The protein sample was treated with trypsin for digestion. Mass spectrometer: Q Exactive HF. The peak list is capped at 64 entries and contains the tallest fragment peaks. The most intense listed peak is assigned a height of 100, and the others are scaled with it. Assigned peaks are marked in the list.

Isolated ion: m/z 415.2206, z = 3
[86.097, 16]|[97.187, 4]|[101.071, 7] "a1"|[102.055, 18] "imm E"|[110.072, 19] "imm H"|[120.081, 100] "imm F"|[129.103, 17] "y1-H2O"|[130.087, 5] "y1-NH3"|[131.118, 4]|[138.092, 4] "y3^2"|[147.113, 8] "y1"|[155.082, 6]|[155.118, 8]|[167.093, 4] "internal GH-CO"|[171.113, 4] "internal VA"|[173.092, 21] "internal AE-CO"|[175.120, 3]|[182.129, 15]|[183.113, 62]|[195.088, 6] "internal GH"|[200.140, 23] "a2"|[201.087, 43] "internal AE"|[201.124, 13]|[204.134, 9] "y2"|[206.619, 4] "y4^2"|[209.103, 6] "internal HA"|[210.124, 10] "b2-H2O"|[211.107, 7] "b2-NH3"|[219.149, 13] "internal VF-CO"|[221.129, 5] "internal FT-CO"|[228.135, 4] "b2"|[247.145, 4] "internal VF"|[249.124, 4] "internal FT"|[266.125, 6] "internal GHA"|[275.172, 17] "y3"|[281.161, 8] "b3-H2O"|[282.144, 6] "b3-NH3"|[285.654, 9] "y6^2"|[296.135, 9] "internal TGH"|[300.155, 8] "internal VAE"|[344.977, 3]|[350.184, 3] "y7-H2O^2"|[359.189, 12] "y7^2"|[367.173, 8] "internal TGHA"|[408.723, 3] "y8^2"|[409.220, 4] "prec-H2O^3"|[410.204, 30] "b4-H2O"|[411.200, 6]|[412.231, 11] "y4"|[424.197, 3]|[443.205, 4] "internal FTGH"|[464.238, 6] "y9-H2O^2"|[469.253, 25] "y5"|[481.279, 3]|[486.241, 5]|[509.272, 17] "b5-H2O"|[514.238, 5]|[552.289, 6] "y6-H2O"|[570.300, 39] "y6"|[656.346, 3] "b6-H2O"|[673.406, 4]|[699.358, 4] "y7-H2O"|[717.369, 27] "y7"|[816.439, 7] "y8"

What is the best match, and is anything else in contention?
QVAEVFTGHAGK (prob. 99%)

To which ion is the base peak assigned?
m/z 120.081: imm F, the immonium ion of phenylalanine.

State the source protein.
ATP synthase subunit beta (A0A1P9FG40, Locusta migratoria), residues 466 to 477 (other genes whose proteins hold it: 2).